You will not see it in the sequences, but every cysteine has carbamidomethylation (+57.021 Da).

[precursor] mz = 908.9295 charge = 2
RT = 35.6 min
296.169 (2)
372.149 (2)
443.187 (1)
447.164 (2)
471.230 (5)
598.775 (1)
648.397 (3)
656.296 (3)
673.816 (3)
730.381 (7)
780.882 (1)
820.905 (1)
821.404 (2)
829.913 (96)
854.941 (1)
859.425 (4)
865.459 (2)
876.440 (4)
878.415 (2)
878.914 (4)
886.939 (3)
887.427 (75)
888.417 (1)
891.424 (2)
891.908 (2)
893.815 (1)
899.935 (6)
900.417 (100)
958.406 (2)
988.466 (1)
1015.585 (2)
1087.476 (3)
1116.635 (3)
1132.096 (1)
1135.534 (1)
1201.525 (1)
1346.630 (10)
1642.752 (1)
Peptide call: [+43.0058]-DVGRPNFEEGGPTSVGR (confidence 0.99)
PTMs: carbamylation on the N-terminus
Formula: C75H117N25O28
Mass error: -3.0 ppm
Bond coverage: 8 of 16
Taxon: Homo sapiens
Order taken from the database: V2-R4, P5-N6, P12-G16
Labelled peaks: b4 471.230 | y13^2 673.816 | y8 730.381 | y16-18^2 820.905 | y16-17^2 821.404 | y16^2 829.913 | y9 859.425 | precursor-17^2 900.417 | y10 988.466 | b9 1087.476 | y11 1135.534 | b11 1201.525 | y13 1346.630 | b16 1642.752

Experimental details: The sample derives from Homo sapiens. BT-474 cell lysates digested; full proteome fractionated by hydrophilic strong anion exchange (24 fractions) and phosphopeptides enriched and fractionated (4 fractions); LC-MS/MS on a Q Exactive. Experimental condition: strain: BT-474; material: cultured breast cancer cells; extract: full proteome, hydrophilic strong anion exchange fractionation; fraction: 7. Proteolysis was carried out with trypsin. Spectra were acquired by HCD fragmentation.